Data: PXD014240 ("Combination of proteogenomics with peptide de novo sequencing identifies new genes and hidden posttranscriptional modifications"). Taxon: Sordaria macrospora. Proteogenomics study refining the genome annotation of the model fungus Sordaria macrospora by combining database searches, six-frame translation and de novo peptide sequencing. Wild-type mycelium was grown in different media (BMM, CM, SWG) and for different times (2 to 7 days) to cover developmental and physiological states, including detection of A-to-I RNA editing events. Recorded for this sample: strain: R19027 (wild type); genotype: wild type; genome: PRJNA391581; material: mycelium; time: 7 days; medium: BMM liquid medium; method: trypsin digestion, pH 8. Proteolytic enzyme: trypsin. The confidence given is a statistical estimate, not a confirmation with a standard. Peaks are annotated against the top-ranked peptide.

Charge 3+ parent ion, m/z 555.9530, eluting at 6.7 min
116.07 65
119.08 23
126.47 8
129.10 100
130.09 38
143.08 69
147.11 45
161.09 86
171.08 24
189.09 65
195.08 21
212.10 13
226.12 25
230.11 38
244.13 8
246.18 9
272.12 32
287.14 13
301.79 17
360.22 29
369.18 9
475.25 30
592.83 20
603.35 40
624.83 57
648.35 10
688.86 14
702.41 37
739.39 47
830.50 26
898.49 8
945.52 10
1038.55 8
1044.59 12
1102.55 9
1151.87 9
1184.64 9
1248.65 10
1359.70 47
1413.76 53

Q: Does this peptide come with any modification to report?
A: Yes, it has oxidation on M6.

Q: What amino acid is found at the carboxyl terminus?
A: K, that is, lysine.

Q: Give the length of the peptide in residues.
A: 15 amino acid residues.

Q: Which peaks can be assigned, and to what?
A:
y(1) +K: 147.11
y(2) +V: 246.18
y(3) +N: 360.22
y(4) +D: 475.25
y(5) +K: 603.35
y(6) +V: 702.41
y(7) +K: 830.50
y(9) +VD: 1044.59
y(11) +GM(+15.99): 1248.65
y(11)(2+): 624.83
y(12)(2+) +Q: 688.86
y(13)(2+) +T: 739.39
b(2) +ST: 189.09
y(1)-H2O: 129.10
y(1)-NH3: 130.09
y(11)-CH4SO(2+): 592.83
y(12)-NH3: 1359.70
y(13)-CH4SO: 1413.76
b(2)-H2O: 171.08
b(3)-H2O: 272.12
a(2): 161.09
internal TQ-H2O: 212.10
internal TQ: 230.11
internal DK: 244.13
internal TQG: 287.14

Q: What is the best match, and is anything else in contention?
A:
- STTQGM(+15.99)VDKVKDNVK: 0.99